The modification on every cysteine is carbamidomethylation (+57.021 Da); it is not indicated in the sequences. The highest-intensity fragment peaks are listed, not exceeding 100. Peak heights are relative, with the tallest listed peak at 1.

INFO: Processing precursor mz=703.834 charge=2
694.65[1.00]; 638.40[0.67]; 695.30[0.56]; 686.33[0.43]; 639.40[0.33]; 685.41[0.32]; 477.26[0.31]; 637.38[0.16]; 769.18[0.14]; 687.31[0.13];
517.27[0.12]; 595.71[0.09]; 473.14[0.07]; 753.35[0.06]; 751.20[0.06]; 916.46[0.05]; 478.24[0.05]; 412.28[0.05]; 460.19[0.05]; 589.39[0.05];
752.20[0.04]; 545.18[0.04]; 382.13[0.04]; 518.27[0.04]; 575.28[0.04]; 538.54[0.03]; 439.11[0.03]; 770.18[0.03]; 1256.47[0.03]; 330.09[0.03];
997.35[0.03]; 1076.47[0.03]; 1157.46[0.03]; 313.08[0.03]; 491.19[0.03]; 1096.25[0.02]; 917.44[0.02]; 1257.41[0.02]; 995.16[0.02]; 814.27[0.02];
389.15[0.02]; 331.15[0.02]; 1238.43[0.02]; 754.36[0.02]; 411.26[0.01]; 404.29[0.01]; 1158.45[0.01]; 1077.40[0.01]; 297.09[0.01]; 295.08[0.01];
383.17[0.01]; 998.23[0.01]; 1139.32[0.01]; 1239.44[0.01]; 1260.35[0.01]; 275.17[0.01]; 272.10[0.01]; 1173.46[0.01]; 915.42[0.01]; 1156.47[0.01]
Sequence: ESNCYDPER[+6.0201]VK[+4.0251]
ID confidence: confident, 99%
Not ruled out: none
Intensity explained: 50%
Backbone bonds with an ion: 8 of 10
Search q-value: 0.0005
From protein: Clathrin heavy chain 1 (CLTC, Q00610)
Protein positions: 750-760
Species: Homo sapiens
Order not fixed by the main ion series: E1-S2, P7-E8
Annotated peaks: 412.28 y3 +R[+6.0201]VK[+4.0251]; 638.40 y5 +PE; 753.35 y6 +D; 916.46 y7 +Y; 1076.47 y8 +C; 595.71 y9^2+ +N; 491.19 b4; 769.18 b6 +YD; 995.16 b8 +PE; 1157.46 b9 +R[+6.0201]; 1256.47 b10 +V; 313.08 b3-H2O; 473.14 b4-H2O; 751.20 b6-H2O; 1238.43 b10-H2O; 694.65 parent-H2O^2+; 639.40 y5 M+1; 754.36 y6 M+1; 770.18 b6 M+1; 917.44 y7 M+1; 1077.40 y8 M+1; 1158.45 b9 M+1; 1257.41 b10 M+1

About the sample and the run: Sampled organism(s): Homo sapiens. Recorded for this sample: strain: 293T; material: cell lysate; extract: streptavidin affinity purification. Protease: trypsin. The data come from LTQ Orbitrap Velos. Fragment tolerance: 0.5 m/z.